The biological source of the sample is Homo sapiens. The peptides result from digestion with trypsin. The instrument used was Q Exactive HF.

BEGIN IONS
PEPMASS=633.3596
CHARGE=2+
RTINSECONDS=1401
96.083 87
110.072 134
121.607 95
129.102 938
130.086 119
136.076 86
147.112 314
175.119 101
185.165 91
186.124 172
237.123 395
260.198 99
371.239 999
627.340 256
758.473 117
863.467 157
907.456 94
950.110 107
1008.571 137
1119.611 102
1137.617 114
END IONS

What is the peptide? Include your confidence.
1) KESYKVGDVLK [99%]

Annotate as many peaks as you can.
- y1, 147.112
- y2, 260.198
- y7, 758.473
- y9, 1008.571
- y10, 1137.617
- b8, 907.456
- b10, 1119.611
- y1-18, 129.102
- y1-17, 130.086
- immonium Y, 136.076